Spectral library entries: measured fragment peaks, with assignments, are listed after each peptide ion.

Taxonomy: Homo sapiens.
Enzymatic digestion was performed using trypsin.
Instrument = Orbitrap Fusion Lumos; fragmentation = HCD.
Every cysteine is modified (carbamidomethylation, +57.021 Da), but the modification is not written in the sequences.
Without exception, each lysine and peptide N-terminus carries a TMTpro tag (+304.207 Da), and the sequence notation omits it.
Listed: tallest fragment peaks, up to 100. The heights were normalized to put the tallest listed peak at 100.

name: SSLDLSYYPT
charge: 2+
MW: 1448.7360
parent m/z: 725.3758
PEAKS
110.071(1.2%), 119.049(2.6%), 136.076(65.2%) "immonium Y",
149.468(1.1%), 149.471(1.0%), 149.481(1.3%),
149.491(2.0%), 149.494(1.7%), 149.500(1.5%),
149.504(2.1%), 149.507(1.3%), 149.510(1.1%),
149.513(2.9%), 149.516(3.2%), 149.519(1.6%),
149.522(3.9%), 149.526(7.0%), 149.530(5.8%),
149.531(1.5%), 149.535(8.0%), 149.539(16.6%),
149.543(20.4%), 149.546(17.6%), 149.550(9.1%),
149.556(5.6%), 149.559(7.1%), 149.563(4.6%),
149.566(1.8%), 149.569(3.2%), 149.572(3.1%),
149.576(1.5%), 149.582(1.9%), 149.585(1.8%),
149.591(1.5%), 149.595(1.7%), 149.598(1.3%),
149.604(1.0%), 149.608(1.3%), 149.617(1.0%),
149.640(1.1%), 178.398(2.1%), 178.405(18.3%),
178.412(14.4%), 178.419(2.1%), 183.113(1.8%) "int(SL-H2O)",
199.107(4.9%) "y2-H2O+", 201.123(1.8%) "int(SL)", 217.118(100.0%) "y2+",
223.108(1.6%), 230.170(1.6%), 233.128(3.5%) "int(YP-CO)",
261.123(2.6%) "int(YP)", 298.139(4.8%) "int(SLD-H2O)", 305.214(1.2%) "cleaved tag",
316.151(1.0%) "int(SLD)", 354.198(1.4%), 362.171(1.9%) "y3-H2O+",
380.181(7.3%) "y3+", 392.247(4.1%) "b1+", 410.740(1.3%),
431.254(1.9%), 445.251(4.6%), 454.257(3.3%),
461.268(1.5%) "b2-H2O+", 479.279(5.2%) "b2+", 564.368(2.4%) "a3+",
592.363(12.0%) "b3+", 689.380(1.8%) "b4-H2O+", 707.389(47.9%) "b4+",
776.411(3.6%), 792.479(2.1%) "a5+", 820.473(20.0%) "b5+",
877.493(1.3%), 879.509(4.9%) "a6+", 889.494(53.4%) "b6-H2O+",
907.505(48.2%) "b6+", 1024.562(4.1%), 1042.572(11.8%) "a7+",
1052.557(27.4%) "b7-H2O+", 1070.567(19.3%) "b7+", 1205.635(6.5%) "a8+",
1233.630(6.4%) "b8+"
Probability: 99%

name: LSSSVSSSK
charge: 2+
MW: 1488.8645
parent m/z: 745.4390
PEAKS
136.076(5.3%), 149.410(3.9%), 149.425(4.1%),
149.435(4.9%), 149.445(5.2%), 149.450(4.0%),
149.454(5.0%), 149.459(6.3%), 149.464(4.6%),
149.469(7.7%), 149.474(4.5%), 149.479(7.7%),
149.484(6.7%), 149.489(8.7%), 149.494(10.6%),
149.499(8.3%), 149.504(12.9%), 149.508(8.9%),
149.513(18.6%), 149.518(19.1%), 149.523(29.2%),
149.529(38.4%), 149.533(28.5%), 149.538(77.6%),
149.544(100.0%), 149.550(52.8%), 149.554(32.2%),
149.560(40.1%), 149.565(22.3%), 149.570(22.2%),
149.575(13.6%), 149.579(10.5%), 149.584(12.1%),
149.589(8.2%), 149.594(11.4%), 149.599(6.8%),
149.604(8.8%), 149.609(6.5%), 149.614(6.1%),
149.619(6.6%), 149.629(6.4%), 149.634(4.0%),
149.638(5.8%), 149.644(4.0%), 149.648(4.1%),
149.653(4.8%), 149.663(4.3%), 149.673(4.0%),
149.698(3.9%), 178.408(59.7%), 230.170(29.7%),
232.177(4.5%), 233.180(6.2%), 305.214(19.8%) "cleaved tag",
339.202(4.5%), 376.252(5.2%), 388.288(5.7%),
390.304(10.1%) "a1+", 404.283(5.3%), 418.299(32.1%) "b1+",
451.320(23.6%) "y1+", 505.332(11.1%) "b2+", 506.275(10.3%),
538.353(9.7%) "y2+", 592.363(7.6%) "b3+", 598.336(5.4%),
625.385(12.4%) "y3+", 635.405(13.2%), 635.441(6.1%),
662.381(8.4%), 671.389(4.2%), 679.395(9.3%) "b4+",
712.417(25.8%) "y4+", 736.432(9.7%) "prec-H2O++", 750.470(4.3%) "a5+",
760.454(5.0%) "b5-H2O+", 778.464(16.3%) "b5+", 811.485(7.2%) "y5+",
847.521(5.3%), 855.420(7.8%), 865.495(10.4%) "b6+",
898.516(8.2%) "y6+", 952.528(4.6%) "b7+", 985.549(10.4%) "y7+",
1011.545(7.5%), 1039.544(11.1%), 1057.563(4.5%),
1072.580(26.6%) "y8+", 1185.656(13.3%), 1257.696(4.3%),
1260.702(15.6%), 1311.701(4.0%), 1314.720(4.9%),
1315.707(8.7%), 1327.743(14.0%), 1328.737(46.3%),
1329.732(52.8%), 1332.737(51.5%), 1333.738(90.2%),
1335.745(69.3%)
Probability: 99%